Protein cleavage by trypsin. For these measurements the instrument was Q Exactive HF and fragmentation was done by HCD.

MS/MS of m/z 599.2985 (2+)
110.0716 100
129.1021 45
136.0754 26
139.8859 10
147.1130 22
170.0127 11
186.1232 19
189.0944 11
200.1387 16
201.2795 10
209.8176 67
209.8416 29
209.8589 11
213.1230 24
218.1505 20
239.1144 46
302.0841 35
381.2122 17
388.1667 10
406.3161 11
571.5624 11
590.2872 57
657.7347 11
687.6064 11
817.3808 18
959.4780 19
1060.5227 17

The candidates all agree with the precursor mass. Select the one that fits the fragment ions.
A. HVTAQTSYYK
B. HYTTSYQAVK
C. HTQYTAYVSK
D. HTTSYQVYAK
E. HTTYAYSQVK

Option: D; peptide: HTTSYQVYAK. Looking at matched b and y ions, we get 2 for A, 2 for B, 4 for C, 7 for D and 4 for E.

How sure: very strong, 99%
Marked peaks:
- 110.0716: imm. H
- 129.1021: y1-18
- 136.0754: imm. Y
- 147.1130: y1
- 200.1387: y2-18
- 218.1505: y2
- 239.1144: b2
- 381.2122: y3
- 590.2872: prec-18(2+)
- 817.3808: b7
- 959.4780: y8
- 1060.5227: y9